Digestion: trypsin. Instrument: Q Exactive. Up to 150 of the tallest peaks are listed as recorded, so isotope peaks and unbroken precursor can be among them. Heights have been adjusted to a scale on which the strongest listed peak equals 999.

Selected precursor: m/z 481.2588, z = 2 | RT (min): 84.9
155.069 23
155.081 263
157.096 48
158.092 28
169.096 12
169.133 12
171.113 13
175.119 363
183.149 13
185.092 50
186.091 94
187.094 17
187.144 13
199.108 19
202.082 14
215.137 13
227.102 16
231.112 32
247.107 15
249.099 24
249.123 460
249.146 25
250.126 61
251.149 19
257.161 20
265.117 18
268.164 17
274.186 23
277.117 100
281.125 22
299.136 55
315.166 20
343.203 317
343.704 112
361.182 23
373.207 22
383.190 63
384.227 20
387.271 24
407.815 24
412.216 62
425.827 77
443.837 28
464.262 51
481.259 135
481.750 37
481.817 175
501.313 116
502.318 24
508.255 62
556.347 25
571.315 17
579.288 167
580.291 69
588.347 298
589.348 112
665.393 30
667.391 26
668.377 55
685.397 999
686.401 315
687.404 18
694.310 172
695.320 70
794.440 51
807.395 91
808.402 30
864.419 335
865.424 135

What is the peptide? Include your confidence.
1) FEPSNLVR | 0.99

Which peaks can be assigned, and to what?
PS-CO internal 157.096
y1-NH3 158.092
y1 175.119
PS internal 185.092
EP-CO internal 199.108
SN internal 202.082
EP internal 227.102
a2 249.123
a2 13C 250.126
y2-NH3 257.161
y2 274.186
b2 277.117
PSN-H2O internal 281.125
PSN internal 299.136
SNL internal 315.166
y6²⁺ 343.203
y6²⁺ 13C 343.704
y3 387.271
PSNL internal 412.216
parent²⁺ 481.259
y4 501.313
y4 13C 502.318
y5-NH3 571.315
y5 588.347
y5 13C 589.348
y6-H2O 667.391
y6-NH3 668.377
y6 685.397
y6 13C 686.401
y6 13C2 687.404
Probably co-isolated: PGIDAFADR (2+), giving b2 155.081, b3 268.164, y3 361.182, b4 383.190, y5 579.288, y6 694.310, y7 807.395, y8 864.419